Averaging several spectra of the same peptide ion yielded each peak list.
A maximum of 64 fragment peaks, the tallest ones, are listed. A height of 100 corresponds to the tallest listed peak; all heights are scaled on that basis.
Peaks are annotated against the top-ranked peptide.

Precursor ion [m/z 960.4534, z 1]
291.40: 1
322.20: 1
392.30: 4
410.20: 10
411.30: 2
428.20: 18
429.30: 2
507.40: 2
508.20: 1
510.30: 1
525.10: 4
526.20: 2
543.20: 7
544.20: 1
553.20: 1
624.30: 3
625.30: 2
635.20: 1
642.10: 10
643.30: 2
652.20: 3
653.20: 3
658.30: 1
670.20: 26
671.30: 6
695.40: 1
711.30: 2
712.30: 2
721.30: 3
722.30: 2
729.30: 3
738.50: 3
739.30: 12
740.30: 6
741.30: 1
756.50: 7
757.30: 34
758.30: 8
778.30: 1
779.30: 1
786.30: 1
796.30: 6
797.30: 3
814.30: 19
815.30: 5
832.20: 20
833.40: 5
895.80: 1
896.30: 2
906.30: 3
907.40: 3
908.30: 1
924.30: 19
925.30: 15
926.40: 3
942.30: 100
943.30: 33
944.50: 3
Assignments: y4+ 428.20, y5+ +D 543.20, b6+ 670.20, b7+ +S 757.30, b8+ +G 814.30, y4-H2O+ 410.20, b6-H2O+ 652.20, b7-H2O+ 739.30, b8-H2O+ 796.30, precursor-H2O+ 942.30, y4-H2O+ iso1 411.30, y4+ iso1 429.30, y5+ iso1 544.20, b6+ iso1 671.30, b7-H2O+ iso1 740.30, b7+ iso1 758.30, b8-H2O+ iso1 797.30, b8+ iso1 815.30
Rank 1: GFNVDHSGK (prob. 99%)
Molecular formula: C41H61N13O14
Share of listed intensity explained: 60%
Bond coverage: 5 of 8
Protein: 6-phosphogluconolactonase (pgl, P52697)
Residues: 279-287
Order taken from the database: G1-V4

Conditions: Species sampled: Escherichia coli. Ions fragmented via CID. Fragment m/z values are accurate only to about 0.5.